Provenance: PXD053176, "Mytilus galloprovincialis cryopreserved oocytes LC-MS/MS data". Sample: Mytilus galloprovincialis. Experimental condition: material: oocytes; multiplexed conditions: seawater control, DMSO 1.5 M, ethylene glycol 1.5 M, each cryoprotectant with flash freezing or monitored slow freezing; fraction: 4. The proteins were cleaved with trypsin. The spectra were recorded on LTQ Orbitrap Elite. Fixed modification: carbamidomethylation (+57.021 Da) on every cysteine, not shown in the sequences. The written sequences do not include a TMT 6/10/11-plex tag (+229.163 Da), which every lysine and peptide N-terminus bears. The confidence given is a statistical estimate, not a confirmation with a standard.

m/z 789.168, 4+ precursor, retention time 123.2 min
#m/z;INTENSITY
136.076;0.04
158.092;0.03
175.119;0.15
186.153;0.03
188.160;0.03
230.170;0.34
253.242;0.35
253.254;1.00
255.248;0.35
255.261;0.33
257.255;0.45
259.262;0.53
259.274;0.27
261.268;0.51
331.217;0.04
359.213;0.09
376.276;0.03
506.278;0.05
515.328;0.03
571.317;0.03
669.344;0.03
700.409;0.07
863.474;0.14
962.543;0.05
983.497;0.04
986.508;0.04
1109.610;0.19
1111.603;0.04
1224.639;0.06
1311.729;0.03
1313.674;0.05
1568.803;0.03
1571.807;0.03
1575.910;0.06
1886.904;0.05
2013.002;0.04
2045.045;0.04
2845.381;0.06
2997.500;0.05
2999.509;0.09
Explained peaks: 175.119 is y1 +R; 515.328 is y4 +QLV; 700.409 is y6 +GQ; 863.474 is y7 +Y; 962.543 is y8 +V; 1109.610 is y9 +F; 1224.639 is y10 +D; 2013.002 is y16; 359.213 is b1 +E; 506.278 is b2 +F; 669.344 is b3 +Y; 571.317 is b5²⁺ +KD; 1313.674 is b7 +GD; 2045.045 is b12; 158.092 is y1-NH3; 331.217 is a1; 136.076 is imm(Y); 230.170 is whole tag
Candidate: EFYKDGDDSGKDFVYGQQLVR [99%]
Modifications: only the fixed ones
Monoisotopic mass: 3152.6387 Da
Backbone bonds with an ion: 12 of 20
Source protein: DNA replication licensing factor MCM7 (MCM7, A0A8B6GN57)
Species: Mytilus galloprovincialis